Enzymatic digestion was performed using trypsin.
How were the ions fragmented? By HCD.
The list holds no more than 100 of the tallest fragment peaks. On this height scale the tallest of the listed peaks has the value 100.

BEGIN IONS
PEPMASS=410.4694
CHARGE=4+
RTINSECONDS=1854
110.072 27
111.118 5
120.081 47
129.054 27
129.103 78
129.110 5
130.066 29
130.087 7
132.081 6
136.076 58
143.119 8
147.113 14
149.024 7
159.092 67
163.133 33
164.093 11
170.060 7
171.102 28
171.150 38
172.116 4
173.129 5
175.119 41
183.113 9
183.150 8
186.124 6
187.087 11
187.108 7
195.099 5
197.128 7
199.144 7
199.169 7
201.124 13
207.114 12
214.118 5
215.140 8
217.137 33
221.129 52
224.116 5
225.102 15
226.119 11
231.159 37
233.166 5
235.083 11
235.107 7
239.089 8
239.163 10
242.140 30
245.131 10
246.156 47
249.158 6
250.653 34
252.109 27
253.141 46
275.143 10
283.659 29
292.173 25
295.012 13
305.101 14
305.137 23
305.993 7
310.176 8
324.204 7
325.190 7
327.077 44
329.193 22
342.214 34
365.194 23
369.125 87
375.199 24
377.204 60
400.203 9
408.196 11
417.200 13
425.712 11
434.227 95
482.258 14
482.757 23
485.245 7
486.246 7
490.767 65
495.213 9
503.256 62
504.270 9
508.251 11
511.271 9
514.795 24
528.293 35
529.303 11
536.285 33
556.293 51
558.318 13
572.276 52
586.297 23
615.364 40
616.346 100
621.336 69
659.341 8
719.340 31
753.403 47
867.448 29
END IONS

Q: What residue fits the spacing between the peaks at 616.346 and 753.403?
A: A residue mass of 137.059, that of histidine (H), matches the observed gap of 137.057.

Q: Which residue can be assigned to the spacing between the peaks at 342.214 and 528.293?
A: Subtraction gives 186.079, which matches the residue mass of tryptophan (W) (186.079).

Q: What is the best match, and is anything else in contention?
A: KNVWMINHLQEAR
Estimated confidence: confident
Not ruled out: n/a

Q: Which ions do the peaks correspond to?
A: y1 = 175.12, y2 = 246.16, y3 = 375.20, y4 = 503.26, y5 = 616.35, y6 = 753.40, y6^2 = 377.20, y7 = 867.45, y7^2 = 434.23, y8^2 = 490.77, y9^2 = 556.29, b3 = 342.21, b4 = 528.29, b5 = 659.34, y4-18 = 485.25, y7-17^2 = 425.71, y8-17^2 = 482.26, b2-17 = 226.12, b3-18 = 324.20, b3-17 = 325.19, b4-17 = 511.27, int(INH) = 365.19, int(HLQE) = 508.25, H immonium = 110.07, W immonium = 159.09

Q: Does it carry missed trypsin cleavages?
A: The peptide has 1, after K1.